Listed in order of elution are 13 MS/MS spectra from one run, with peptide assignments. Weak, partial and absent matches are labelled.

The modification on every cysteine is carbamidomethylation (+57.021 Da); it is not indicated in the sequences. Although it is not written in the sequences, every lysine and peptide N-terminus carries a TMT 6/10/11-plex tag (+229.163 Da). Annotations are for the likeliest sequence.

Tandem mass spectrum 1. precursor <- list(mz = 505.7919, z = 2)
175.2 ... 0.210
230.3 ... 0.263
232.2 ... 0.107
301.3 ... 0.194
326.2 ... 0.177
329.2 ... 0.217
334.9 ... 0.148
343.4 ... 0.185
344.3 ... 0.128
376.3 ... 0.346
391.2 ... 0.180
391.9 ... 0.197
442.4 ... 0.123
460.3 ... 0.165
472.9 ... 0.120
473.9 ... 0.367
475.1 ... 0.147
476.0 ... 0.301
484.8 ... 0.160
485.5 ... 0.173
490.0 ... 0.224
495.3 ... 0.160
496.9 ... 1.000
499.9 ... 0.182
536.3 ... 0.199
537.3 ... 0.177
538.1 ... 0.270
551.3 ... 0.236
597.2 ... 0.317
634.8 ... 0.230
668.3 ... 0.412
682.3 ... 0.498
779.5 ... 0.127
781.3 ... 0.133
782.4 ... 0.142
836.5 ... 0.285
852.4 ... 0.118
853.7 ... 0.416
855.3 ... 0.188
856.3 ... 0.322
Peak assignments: 175.2: y1, 343.4: y3, 551.3: y5, 682.3: y6, 329.2: b1, 460.3: b2, 597.2: b3, 668.3: b4, 334.9: b4^2, 836.5: b6, 301.3: a1, 496.9: parent-H2O^2
Possible identities:
#1 VMHAPAR (probable)
Modified residues: only the fixed ones; Intensity explained: 40%; Backbone bonds with an ion: 5 of 6; Protein match: ATP-dependent RNA helicase (PAPYR_5797, A0ABQ8UGN2); Location: 917-923

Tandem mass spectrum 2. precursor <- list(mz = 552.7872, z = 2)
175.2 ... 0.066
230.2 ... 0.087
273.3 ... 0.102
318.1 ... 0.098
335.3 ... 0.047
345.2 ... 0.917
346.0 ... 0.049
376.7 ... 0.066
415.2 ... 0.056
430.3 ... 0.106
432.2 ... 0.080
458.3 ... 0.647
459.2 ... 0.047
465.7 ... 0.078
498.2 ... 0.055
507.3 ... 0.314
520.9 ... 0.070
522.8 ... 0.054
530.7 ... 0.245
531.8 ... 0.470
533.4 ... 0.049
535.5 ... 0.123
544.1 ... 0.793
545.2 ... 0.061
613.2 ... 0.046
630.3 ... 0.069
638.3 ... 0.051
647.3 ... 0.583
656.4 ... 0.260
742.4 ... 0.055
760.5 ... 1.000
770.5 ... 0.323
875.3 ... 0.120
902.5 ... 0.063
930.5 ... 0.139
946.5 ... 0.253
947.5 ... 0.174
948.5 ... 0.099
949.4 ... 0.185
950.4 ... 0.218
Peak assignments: 175.2: y1, 335.3: y2, 647.3: y5, 760.5: y6, 345.2: b1, 458.3: b2, 656.4: b4, 770.5: b5, 930.5: b6, 318.1: y2-NH3, 432.2: y3-NH3, 533.4: y4-NH3, 630.3: y5-NH3, 638.3: b4-H2O, 430.3: a2, 902.5: a6, 544.1: parent-H2O^2, 459.2: b2 M+1
Possible identities:
#1 DLPTNCR (confident)
Modified residues: only the fixed ones; Intensity explained: 64%; Backbone bonds with an ion: 5 of 6; Protein match: Divalent Anion:Na+ Symporter (PAPYR_5273, A0ABQ8UK20); Location: 543-549

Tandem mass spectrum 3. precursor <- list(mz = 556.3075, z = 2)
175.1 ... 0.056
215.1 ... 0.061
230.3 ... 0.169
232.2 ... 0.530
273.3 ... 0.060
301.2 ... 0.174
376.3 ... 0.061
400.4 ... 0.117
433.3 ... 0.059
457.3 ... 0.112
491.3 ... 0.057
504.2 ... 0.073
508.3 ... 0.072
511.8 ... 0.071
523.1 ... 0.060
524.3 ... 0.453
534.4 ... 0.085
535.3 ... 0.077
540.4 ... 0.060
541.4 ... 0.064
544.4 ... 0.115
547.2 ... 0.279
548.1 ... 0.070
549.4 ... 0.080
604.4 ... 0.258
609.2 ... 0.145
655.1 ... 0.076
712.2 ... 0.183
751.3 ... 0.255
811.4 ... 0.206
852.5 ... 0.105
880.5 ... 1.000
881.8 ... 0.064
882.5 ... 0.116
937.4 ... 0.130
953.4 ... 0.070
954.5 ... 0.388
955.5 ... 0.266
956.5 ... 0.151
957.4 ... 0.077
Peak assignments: 175.1: y1, 232.2: y2, 508.3: y4, 655.1: y5, 712.2: y6, 811.4: y7, 301.2: b1, 400.4: b2, 457.3: b3, 604.4: b4, 751.3: b5, 880.5: b6, 937.4: b7, 215.1: y2-NH3, 491.3: y4-NH3, 273.3: a1, 852.5: a6, 547.2: parent-H2O^2
Possible identities:
#1 AVGFFEGR (confident)
Modified residues: only the fixed ones; Intensity explained: 57%; Backbone bonds with an ion: 7 of 7; Protein match: Insoluble matrix shell protein 1 (PAPYR_6279, A0ABQ8UFJ8); Location: 354-361

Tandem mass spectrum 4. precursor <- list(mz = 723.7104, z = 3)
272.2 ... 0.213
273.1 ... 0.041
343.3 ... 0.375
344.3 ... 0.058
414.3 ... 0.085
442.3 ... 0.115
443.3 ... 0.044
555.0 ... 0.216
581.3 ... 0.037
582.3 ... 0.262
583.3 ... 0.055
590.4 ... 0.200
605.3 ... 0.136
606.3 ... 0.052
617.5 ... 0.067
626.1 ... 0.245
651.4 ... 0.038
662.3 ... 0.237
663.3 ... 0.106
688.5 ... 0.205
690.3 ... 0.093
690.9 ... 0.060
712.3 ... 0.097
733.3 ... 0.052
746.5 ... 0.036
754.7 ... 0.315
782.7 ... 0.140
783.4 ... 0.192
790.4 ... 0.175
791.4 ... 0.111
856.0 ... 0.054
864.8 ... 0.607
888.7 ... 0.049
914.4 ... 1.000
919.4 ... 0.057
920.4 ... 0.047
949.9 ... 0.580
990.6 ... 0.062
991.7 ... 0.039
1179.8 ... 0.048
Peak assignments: 272.2: y2, 343.3: y3, 442.3: y4, 605.3: y5, 662.3: y6, 733.3: y7, 790.4: y8, 919.4: y9, 990.6: y10, 414.3: b2, 582.3: b4, 555.0: b9^2, 1179.8: b10, 590.4: b10^2, 626.1: b11^2, 690.3: b12^2, 754.7: b14^2, 782.7: b15^2, 864.8: b16^2, 914.4: b17^2, 949.9: b18^2, 581.3: b10-H2O^2, 651.4: a5, 443.3: y4 M+1, 583.3: b4 M+1, 606.3: y5 M+1, 663.3: y6 M+1, 791.4: y8 M+1, 991.7: y10 M+1
Possible identities:
#1 ALPAPADNEAAEGAGYVAPR (confident)
Modified residues: only the fixed ones; Intensity explained: 86%; Backbone bonds with an ion: 12 of 19; Protein match: Linear gramicidin synthase subunit C (PAPYR_2616, A0ABQ8UQN4); Location: 7849-7868

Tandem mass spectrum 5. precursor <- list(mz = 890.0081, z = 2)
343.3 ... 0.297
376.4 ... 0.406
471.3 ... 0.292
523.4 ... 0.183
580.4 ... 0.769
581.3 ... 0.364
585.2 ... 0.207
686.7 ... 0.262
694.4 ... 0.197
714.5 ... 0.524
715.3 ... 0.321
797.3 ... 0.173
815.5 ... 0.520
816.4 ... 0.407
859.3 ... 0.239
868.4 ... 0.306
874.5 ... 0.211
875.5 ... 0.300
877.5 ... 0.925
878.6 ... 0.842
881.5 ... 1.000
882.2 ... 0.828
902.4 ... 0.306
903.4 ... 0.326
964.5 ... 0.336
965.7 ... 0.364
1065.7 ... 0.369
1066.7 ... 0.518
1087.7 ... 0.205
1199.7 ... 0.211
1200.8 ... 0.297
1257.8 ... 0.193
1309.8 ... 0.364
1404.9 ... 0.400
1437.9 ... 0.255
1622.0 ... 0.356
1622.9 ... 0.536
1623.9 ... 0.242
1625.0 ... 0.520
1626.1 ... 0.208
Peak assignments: 376.4: y1, 523.4: y2, 580.4: y3, 877.5: y6, 964.5: y7, 1065.7: y8, 343.3: b1, 471.3: b2, 714.5: b4, 815.5: b5, 902.4: b6, 1199.7: b9, 797.3: b5-H2O, 874.5: a6, 881.5: parent-H2O^2, 581.3: y3 M+1
Possible identities:
#1 LQNETSPSIGFK (confident)
Modified residues: only the fixed ones; Intensity explained: 44%; Backbone bonds with an ion: 8 of 11; Protein match: Tetratricopeptide repeat protein 21B (PAPYR_7766, A0ABQ8UCD6); Location: 186-197

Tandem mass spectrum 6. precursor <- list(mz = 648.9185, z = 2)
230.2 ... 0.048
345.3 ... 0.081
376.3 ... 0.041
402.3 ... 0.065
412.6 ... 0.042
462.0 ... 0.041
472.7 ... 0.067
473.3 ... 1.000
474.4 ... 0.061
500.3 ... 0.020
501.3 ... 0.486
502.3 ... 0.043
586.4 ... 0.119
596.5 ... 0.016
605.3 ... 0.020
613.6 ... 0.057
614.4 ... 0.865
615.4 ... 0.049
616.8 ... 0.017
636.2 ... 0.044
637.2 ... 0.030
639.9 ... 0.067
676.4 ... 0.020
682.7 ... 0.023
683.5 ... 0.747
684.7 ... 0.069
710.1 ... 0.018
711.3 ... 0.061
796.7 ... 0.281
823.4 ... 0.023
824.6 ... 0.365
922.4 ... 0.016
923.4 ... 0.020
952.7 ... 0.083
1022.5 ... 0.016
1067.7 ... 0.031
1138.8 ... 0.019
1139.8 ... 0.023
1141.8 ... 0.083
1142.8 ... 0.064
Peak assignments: 376.3: y1, 586.4: y3, 683.5: y4, 796.7: y5, 952.7: y7, 345.3: b1, 402.3: b2, 501.3: b3, 614.4: b4, 711.3: b5, 824.6: b6, 473.3: y2 or a3, 639.9: parent-H2O^2, 502.3: b3 M+1, 615.4: b4 M+1
Possible identities:
#1 DGVIPIPK (confident)
Modified residues: only the fixed ones; Intensity explained: 83%; Backbone bonds with an ion: 7 of 7; Protein match: Narbonolide/10-deoxymethynolide synthase PikA1 (PAPYR_8948, A0ABQ8U9J5); Location: 13679-13686

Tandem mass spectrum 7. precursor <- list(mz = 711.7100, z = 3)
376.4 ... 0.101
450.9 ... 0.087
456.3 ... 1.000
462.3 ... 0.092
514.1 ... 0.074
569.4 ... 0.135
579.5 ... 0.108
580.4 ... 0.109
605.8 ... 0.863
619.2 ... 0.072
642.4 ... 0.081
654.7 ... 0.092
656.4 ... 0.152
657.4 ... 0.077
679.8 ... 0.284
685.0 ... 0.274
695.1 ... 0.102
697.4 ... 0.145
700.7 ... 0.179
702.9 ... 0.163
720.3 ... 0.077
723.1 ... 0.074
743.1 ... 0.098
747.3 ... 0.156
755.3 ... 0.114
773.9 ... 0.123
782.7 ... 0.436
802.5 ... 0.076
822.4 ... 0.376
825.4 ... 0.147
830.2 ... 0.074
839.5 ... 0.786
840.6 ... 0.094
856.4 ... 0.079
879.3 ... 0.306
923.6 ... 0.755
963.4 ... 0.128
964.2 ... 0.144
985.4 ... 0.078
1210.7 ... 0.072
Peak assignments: 456.3: y4, 569.4: y5, 697.4: y7, 825.4: y8, 1210.7: y11, 605.8: y11^2, 656.4: y12^2, 830.2: y15^2, 822.4: b5, 923.6: b6, 462.3: b6^2, 654.7: b9^2, 747.3: b11^2, 782.7: b12^2, 839.5: b13^2, 773.9: b12-H2O^2
Possible identities:
#1 MNTFVTPQCQGAIPIAR (confident)
Modified residues: only the fixed ones; Intensity explained: 64%; Backbone bonds with an ion: 8 of 16; Protein match: Serine/threonine-protein phosphatase PP1 isozyme 9 (PAPYR_125, A0ABQ8UUX6); Location: 149-165

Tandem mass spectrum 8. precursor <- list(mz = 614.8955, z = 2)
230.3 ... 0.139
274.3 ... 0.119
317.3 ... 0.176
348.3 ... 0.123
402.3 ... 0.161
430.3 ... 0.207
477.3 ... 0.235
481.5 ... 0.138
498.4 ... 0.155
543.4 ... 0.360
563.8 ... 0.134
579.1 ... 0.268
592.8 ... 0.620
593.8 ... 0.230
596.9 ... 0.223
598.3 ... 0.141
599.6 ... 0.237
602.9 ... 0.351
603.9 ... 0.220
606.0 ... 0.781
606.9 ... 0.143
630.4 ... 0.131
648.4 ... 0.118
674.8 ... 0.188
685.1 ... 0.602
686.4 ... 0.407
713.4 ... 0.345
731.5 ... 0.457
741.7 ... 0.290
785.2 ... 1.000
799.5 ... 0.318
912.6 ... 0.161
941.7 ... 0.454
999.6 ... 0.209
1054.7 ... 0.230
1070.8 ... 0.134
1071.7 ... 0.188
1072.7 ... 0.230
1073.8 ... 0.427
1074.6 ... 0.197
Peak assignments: 498.4: y4, 686.4: y6, 799.5: y7, 912.6: y8, 317.3: b1, 430.3: b2, 543.4: b3, 630.4: b4, 731.5: b5, 941.7: b7, 1054.7: b8, 713.4: b5-H2O, 402.3: a2, 606.0: parent-H2O^2
Possible identities:
#1 SLLSTPLLR (confident)
Modified residues: only the fixed ones; Intensity explained: 39%; Backbone bonds with an ion: 7 of 8; Protein match: Rab7/RabGfamily small GTPase (PAPYR_11314, A0ABQ8U9P7); Location: 176-184

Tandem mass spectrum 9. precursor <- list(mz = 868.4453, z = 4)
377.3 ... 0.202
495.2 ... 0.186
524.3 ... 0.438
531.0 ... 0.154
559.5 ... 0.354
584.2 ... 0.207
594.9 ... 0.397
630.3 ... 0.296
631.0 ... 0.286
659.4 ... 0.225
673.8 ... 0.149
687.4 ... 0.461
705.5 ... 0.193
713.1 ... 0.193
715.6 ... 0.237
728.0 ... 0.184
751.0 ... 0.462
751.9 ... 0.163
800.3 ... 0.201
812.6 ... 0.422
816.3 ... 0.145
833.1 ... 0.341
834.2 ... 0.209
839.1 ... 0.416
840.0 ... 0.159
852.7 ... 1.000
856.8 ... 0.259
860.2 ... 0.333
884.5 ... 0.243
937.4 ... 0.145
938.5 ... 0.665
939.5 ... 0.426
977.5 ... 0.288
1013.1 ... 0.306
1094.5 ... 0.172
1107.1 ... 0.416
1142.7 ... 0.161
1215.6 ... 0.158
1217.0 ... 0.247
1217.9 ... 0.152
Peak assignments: 584.2: y6, 938.5: y10, 884.5: y19^2, 977.5: y21^2, 377.3: b1, 705.5: b4, 531.0: b9^2, 559.5: b10^2, 1217.0: b25^2, 687.4: b4-H2O, 939.5: y10 M+1
Possible identities:
#1 FQSLAAAAAGAASTANAPGAEAAMTTPGLSGPPSAR (possible)

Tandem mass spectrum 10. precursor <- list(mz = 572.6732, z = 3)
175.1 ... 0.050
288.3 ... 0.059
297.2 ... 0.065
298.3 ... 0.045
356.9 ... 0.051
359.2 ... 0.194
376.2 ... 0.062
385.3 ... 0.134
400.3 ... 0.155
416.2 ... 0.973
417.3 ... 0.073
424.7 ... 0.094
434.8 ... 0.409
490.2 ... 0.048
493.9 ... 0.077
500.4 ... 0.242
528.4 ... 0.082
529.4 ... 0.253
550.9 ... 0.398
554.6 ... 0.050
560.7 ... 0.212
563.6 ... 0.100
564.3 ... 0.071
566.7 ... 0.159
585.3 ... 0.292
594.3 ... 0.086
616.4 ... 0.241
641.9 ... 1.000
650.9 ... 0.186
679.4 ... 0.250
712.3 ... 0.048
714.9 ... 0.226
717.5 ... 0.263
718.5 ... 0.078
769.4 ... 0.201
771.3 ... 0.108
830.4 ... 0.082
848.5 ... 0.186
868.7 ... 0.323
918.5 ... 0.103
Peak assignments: 175.1: y1, 288.3: y2, 359.2: y3, 416.2: y4, 529.4: y5, 616.4: y6, 717.5: y7, 848.5: y8, 424.7: y8^2, 528.4: b3, 712.3: b5, 356.9: b5^2, 769.4: b6, 385.3: b6^2, 868.7: b7, 434.8: b7^2, 550.9: b9^2, 594.3: b10^2, 650.9: b11^2, 679.4: b12^2, 714.9: b13^2, 771.3: b14^2, 493.9: y10-H2O^2, 585.3: b10-H2O^2, 641.9: b11-H2O^2, 500.4: a3 or b8^2, 566.7: parent-H2O^3, 417.3: y4 M+1, 718.5: y7 M+1
Possible identities:
#1 QGILAGVMTSLGALR (confident)
Modified residues: only the fixed ones; Intensity explained: 87%; Backbone bonds with an ion: 11 of 14; Protein match: Nucleoporin protein Ndc1-Nup (PAPYR_6953, A0ABQ8UEA3); Location: 722-736

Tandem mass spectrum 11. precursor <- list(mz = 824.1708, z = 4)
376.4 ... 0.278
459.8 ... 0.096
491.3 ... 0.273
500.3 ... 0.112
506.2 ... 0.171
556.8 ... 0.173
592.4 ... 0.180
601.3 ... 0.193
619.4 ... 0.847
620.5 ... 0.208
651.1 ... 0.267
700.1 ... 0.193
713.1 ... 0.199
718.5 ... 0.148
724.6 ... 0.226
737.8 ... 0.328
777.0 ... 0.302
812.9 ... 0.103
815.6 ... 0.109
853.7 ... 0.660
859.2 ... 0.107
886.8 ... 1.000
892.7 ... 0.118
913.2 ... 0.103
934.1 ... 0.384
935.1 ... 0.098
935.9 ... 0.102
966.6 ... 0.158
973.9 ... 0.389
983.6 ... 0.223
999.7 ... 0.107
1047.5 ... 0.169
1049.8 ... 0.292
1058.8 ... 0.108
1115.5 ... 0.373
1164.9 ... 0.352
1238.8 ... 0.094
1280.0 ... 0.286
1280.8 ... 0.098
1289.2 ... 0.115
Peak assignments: 376.4: y1, 491.3: y2, 619.4: y3, 718.5: y4, 966.6: y6, 459.8: b6^2, 651.1: b10^2, 724.6: b11^2, 913.2: b14^2, 1058.8: b17^2, 1164.9: b19^2, 777.0: b19^3, 892.7: b22^3, 973.9: b24^3, 1049.8: b17-H2O^2, 601.3: b9^2 or y3-H2O, 1047.5: y16^2 or y7-H2O, 620.5: y3 M+1
Possible identities:
#1 HHAVEDPADVFFDDFGSIVFTVQDK (probable)
Modified residues: only the fixed ones; Intensity explained: 46%; Backbone bonds with an ion: 10 of 24; Protein match: YgeY family selenium metabolism-linked hydrolase (PAPYR_7431, A0ABQ8UGZ3); Location: 65-89

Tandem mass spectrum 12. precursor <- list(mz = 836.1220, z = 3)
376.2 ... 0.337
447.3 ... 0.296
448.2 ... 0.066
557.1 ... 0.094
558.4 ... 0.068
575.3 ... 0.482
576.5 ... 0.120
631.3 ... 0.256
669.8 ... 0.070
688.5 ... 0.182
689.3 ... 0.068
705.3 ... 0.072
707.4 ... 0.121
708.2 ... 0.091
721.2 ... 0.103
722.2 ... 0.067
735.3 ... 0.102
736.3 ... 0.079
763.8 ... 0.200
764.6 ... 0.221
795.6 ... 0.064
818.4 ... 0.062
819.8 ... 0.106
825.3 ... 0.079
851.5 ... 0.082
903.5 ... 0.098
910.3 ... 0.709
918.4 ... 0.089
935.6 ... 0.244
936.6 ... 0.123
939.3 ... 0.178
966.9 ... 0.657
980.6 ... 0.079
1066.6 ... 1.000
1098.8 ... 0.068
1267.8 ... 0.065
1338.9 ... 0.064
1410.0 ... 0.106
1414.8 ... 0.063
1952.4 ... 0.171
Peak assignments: 376.2: y1, 447.3: y2, 575.3: y3, 688.5: y4, 851.5: y5, 980.6: y6, 735.3: b4, 935.6: b6, 763.8: b11^2, 910.3: b13^2, 966.9: b14^2, 818.4: b5-H2O, 707.4: b10^2 or a4, 819.8: b12-H2O^2 or b12-NH3^2, 448.2: y2 M+1, 689.3: y4 M+1, 936.6: b6 M+1
Possible identities:
#1 QYTLTVTDDFLEYIQAK (confident)
Modified residues: only the fixed ones; Intensity explained: 54%; Backbone bonds with an ion: 8 of 16; Protein match: C2 domain-containing protein (PAPYR_7348, A0ABQ8UD42); Location: 586-602

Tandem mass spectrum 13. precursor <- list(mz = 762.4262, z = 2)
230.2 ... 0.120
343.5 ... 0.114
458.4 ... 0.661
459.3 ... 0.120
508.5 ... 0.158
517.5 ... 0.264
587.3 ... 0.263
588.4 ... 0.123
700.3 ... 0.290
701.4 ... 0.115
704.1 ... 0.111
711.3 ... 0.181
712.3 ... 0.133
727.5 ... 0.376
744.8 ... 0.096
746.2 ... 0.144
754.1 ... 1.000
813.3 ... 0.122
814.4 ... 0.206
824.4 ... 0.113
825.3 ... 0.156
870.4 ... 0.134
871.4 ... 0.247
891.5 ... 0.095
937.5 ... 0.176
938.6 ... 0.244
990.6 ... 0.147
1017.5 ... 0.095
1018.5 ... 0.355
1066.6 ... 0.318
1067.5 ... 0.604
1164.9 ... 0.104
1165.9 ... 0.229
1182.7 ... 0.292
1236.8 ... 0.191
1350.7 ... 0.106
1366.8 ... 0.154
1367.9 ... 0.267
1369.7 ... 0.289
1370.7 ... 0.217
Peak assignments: 711.3: y6, 824.4: y7, 937.5: y8, 1066.6: y9, 458.4: b2, 587.3: b3, 700.3: b4, 870.4: b6, 1017.5: b7, 459.3: b2 M+1, 588.4: b3 M+1, 701.4: b4 M+1
Possible identities:
#1 LDELLGFFANR (confident)
Modified residues: only the fixed ones; Intensity explained: 28%; Backbone bonds with an ion: 6 of 10; Protein match: Bardet-Biedl syndrome 7 protein (PAPYR_61, A0ABQ8UZR5); Location: 802-812

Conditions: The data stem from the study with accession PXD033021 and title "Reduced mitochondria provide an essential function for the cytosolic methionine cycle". The sample analysed here came from Paratrimastix pyriformis. Recorded for this sample: material: cells; tmt channels: differential centrifugation subcellular fractions (LOPIT). enzyme=trypsin. Mass spectrometer Orbitrap Fusion, fragmentation CID. Fragments were measured at unit resolution, so match them within 0.5 m/z.